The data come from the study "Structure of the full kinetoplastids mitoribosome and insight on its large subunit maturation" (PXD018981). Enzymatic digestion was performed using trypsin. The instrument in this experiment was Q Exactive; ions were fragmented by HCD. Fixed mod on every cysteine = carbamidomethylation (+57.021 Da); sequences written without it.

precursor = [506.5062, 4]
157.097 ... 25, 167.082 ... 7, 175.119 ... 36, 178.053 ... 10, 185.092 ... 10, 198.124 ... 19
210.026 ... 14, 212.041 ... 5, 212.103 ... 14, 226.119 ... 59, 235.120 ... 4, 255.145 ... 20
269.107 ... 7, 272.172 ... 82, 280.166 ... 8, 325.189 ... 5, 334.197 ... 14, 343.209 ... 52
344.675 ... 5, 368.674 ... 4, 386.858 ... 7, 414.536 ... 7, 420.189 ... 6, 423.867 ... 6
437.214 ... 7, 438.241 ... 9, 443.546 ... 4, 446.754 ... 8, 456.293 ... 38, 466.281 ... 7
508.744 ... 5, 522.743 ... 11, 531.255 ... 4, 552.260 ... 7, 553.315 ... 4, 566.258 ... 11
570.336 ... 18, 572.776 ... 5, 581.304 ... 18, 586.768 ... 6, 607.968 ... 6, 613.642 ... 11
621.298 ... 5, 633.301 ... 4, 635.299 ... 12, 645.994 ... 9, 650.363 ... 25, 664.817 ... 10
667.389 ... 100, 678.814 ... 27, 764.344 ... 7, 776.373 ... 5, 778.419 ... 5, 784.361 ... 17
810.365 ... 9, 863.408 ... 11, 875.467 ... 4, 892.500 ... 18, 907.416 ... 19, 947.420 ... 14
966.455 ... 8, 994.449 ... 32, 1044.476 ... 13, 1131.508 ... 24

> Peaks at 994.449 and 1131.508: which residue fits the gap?
Difference 137.059, in line with histidine (H) (residue mass 137.059).

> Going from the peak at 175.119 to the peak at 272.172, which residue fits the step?
A residue mass of 97.053, that of proline (P), matches the observed gap of 97.053.

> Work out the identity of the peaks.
{"175.119": "y1", "272.172": "y2", "343.209": "y3", "456.293": "y4", "570.336": "y5", "667.389": "y6", "334.197": "y6^2+", "892.500": "y8", "446.754": "y8^2+", "613.642": "y15^3+", "645.994": "y16^3+", "185.092": "b2", "633.301": "b5", "764.344": "b6", "863.408": "b7", "994.449": "b8", "1131.508": "b9", "566.258": "b9^2+", "678.814": "b11^2+", "784.361": "b13^2+", "255.145": "y2-NH3", "553.315": "y5-NH3", "650.363": "y6-NH3", "778.419": "y7-NH3", "875.467": "y8-NH3", "438.241": "y8-NH3^2+", "167.082": "b2-H2O", "157.097": "a2", "966.455": "a8", "198.124": "internal-PQ-CO", "212.103": "internal-PN", "226.119": "internal-PQ", "235.120": "internal-HP", "269.107": "internal-MH", "325.189": "internal-PNL", "437.214": "internal-PQPN", "776.373": "internal-PYREMV"}

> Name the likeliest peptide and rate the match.
SPYREMVMHPQPNLAPR (0.99)